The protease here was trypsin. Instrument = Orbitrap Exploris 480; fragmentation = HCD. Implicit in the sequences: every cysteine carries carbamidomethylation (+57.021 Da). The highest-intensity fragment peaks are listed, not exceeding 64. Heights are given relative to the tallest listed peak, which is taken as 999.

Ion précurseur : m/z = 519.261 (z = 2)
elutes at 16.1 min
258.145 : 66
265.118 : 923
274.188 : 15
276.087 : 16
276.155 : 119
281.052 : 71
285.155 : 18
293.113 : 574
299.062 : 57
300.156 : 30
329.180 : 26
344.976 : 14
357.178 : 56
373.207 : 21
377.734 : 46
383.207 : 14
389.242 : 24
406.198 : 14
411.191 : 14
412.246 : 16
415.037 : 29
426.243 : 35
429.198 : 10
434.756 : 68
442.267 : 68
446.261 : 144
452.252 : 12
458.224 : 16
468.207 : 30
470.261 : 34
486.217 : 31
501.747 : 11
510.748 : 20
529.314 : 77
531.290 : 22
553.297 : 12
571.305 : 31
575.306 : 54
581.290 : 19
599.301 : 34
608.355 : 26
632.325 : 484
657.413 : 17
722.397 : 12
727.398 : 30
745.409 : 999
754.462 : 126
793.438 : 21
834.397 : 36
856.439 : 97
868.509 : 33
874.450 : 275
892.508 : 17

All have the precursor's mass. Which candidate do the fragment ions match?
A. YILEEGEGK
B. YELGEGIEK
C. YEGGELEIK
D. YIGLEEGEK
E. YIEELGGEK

Answer: B
Compare the matched b and y ions: 2 for A, 10 for B, 5 for C, 2 for D and 4 for E.

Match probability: 99%
Explained peaks:
mz,ion
745.409,y7
265.118,a2
293.113,b2
632.325,y6
874.450,y8
446.261,y4
276.155,y2
856.439,y8-H2O
258.145,y2-H2O
357.178,internal-LGEG
575.306,y5
727.398,y7-H2O
300.156,internal-ELG
389.242,y3
373.207,y7²⁺
510.748,p-NH3²⁺
406.198,b3
429.198,internal-ELGE
Probably mixed in: GLNPKPWVK (2+), giving b3 285.155, y4 529.314, y5 657.413, y6 754.462, b7 793.438, y7 868.509, b8 892.508